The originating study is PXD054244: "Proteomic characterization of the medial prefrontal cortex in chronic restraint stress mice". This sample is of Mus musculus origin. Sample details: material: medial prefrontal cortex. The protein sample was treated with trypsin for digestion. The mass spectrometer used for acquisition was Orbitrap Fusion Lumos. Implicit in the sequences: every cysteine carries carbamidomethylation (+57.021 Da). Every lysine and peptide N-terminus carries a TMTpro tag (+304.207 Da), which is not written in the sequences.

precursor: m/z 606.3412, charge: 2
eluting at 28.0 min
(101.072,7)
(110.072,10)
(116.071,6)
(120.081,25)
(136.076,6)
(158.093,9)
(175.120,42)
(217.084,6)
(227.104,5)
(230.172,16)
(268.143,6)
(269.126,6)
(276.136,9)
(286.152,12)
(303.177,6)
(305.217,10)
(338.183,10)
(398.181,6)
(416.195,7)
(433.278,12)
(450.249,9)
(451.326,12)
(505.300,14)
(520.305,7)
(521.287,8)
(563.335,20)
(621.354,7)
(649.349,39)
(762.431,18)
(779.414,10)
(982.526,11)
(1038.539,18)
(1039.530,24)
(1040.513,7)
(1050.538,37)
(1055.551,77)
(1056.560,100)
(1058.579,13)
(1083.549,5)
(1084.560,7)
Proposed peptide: QSEIFQR - confident, 99%
Elemental formula: C47[13C]7H87N13[15N]2O16
Precursor mass error: +3.9 ppm
Matched intensity: 37%
Bonds covered: 6 of 6
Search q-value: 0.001
Source protein: 1-phosphatidylinositol 4,5-bisphosphate phosphodiesterase eta-2 (Plch2, A2AP18)
Observed mass: 1210.668 Da
Order not shown by the fragments: none
Labelled peaks:
(101.072,7) "immonium Q"
(110.072,10) "?"
(116.071,6) "?"
(120.081,25) "immonium F"
(136.076,6) "?"
(158.093,9) "y(1)-NH3"
(175.120,42) "y(1)"
(217.084,6) "?"
(227.104,5) "?"
(230.172,16) "?"
(268.143,6) "?"
(269.126,6) "?"
(276.136,9) "?"
(286.152,12) "y(2)-NH3"
(303.177,6) "y(2)"
(305.217,10) "tag ion"
(338.183,10) "y(5)-NH3++"
(398.181,6) "?"
(416.195,7) "?"
(433.278,12) "b(1)"
(450.249,9) "y(3)"
(451.326,12) "?"
(505.300,14) "?"
(520.305,7) "b(2)"
(521.287,8) "?"
(563.335,20) "y(4)"
(621.354,7) "a(3)"
(649.349,39) "b(3)"
(762.431,18) "b(4)"
(779.414,10) "y(6)"
(982.526,11) "?"
(1038.539,18) "?"
(1039.530,24) "?"
(1040.513,7) "?"
(1050.538,37) "?"
(1055.551,77) "?"
(1056.560,100) "?"
(1058.579,13) "?"
(1083.549,5) "?"
(1084.560,7) "?"